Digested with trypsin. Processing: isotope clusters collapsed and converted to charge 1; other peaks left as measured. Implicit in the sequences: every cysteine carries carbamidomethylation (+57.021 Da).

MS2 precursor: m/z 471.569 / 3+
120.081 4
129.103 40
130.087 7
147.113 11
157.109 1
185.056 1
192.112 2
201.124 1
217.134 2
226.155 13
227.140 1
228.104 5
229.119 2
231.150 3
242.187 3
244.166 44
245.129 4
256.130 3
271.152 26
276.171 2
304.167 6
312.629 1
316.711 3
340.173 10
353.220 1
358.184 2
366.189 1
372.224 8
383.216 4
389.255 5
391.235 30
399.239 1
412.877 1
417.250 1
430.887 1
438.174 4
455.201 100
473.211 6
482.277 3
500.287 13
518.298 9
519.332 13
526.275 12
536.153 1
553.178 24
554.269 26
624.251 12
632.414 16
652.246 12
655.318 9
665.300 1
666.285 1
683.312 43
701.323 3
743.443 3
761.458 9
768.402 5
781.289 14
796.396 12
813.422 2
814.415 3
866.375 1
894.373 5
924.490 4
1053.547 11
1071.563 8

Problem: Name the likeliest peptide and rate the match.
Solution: RNS[Phospho]DVEIKFPK
Chance of being right: 99%

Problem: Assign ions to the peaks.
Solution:
  147.113 y1
  244.166 y2
  391.235 y3
  519.332 y4
  632.414 y5
  316.711 y5++
  761.458 y6
  271.152 b2
  553.178 b4
  652.246 b5
  781.289 b6
  894.373 b7
  129.103 y1-H2O
  130.087 y1-NH3
  226.155 y2-H2O
  227.140 y2-NH3
  743.443 y6-H2O
  372.224 y6-H2O++
  340.173 b3-H3PO4
  455.201 b4-H3PO4
  536.153 b4-NH3
  228.104 b4-H3PO4++
  554.269 b5-H3PO4
  683.312 b6-H3PO4
  796.396 b7-H3PO4
  924.490 b8-H3PO4
  1071.563 b9-H3PO4
  624.251 a5
  866.375 a7
  201.124 internal-VE-CO
  217.134 internal-FP-CO
  229.119 internal-VE
  242.187 internal-IK
  245.129 internal-FP
  276.171 internal-KF
  389.255 internal-IKF
  518.298 internal-EIKF
  120.081 Imm-F